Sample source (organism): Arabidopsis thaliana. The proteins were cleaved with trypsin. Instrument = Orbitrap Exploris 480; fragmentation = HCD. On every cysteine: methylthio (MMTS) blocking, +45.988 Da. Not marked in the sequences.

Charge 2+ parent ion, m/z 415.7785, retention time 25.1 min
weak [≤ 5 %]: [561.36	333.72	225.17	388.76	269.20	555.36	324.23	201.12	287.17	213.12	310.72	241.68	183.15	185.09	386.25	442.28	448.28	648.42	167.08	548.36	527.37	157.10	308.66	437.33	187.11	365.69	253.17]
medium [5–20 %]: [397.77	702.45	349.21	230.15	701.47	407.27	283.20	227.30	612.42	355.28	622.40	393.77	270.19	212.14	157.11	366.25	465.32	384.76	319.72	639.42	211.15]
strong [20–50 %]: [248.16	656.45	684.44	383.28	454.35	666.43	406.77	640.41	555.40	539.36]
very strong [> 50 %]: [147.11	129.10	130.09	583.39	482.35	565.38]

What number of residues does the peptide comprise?
Length: 7 residues.

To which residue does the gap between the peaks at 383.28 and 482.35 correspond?
A gap of 99.07 fits valine (V), residue mass 99.07.

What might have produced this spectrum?
1. RIIVTTK: almost certain

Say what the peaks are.
129.10: y1-H2O, 130.09: y1-NH3, 147.11: y1, 201.12: int. VT, 230.15: y2-H2O, 241.68: b4²⁺, 248.16: y2, 253.17: b2-NH3, 270.19: b2, 283.20: b5-H2O²⁺, 333.72: b6-H2O²⁺, 349.21: y3, 355.28: a3, 366.25: b3-NH3, 383.28: b3, 406.77: parent-H2O²⁺, 407.27: parent-NH3²⁺, 448.28: y4, 454.35: a4, 465.32: b4-NH3, 482.35: b4, 561.36: y5, 565.38: b5-H2O, 583.39: b5, 656.45: a6, 666.43: b6-H2O, 684.44: b6